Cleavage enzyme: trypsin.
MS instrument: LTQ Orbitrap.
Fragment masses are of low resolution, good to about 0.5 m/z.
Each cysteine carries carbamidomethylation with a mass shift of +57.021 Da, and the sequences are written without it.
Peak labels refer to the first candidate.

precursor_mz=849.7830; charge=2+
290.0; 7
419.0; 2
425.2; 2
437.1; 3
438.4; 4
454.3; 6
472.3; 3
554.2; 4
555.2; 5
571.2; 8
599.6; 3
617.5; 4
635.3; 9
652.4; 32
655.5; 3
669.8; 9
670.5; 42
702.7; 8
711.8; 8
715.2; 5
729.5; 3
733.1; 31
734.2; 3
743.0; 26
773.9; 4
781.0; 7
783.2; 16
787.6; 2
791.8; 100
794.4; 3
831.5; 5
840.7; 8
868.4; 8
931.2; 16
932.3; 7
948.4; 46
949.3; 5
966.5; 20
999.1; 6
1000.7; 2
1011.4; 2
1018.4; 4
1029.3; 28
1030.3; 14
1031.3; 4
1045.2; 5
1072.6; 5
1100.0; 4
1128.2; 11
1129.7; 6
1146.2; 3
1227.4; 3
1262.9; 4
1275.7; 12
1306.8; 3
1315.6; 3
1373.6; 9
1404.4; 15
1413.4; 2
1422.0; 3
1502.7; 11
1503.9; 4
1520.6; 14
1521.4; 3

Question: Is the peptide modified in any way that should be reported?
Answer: Yes, it has phosphorylation on T7 and phosphorylation on S9.

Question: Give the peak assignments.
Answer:
437.1,y3
733.1,y5
1029.3,y7
1128.2,y8
1227.4,y9
1413.4,y11
472.3,b4
571.2,b5
670.5,b6
966.5,b8
1520.6,b12
635.3,y5-H3PO4
715.2,y5-H2O
931.2,y7-H3PO4
1315.6,y11-H3PO4
454.3,b4-H2O
554.2,b5-NH3
652.4,b6-H2O
868.4,b8-H3PO4
948.4,b8-H2O
1373.6,b11-H2O
1502.7,b12-H2O
711.8,b12-H3PO4 2+
840.7,precursor-H2O 2+
734.2,y5 isotope
932.3,y7-H3PO4 isotope
1503.9,b12-H2O isotope

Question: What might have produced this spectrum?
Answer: {"ERGEVVT(+79.97)DS(+79.97)EEEC": "99%"}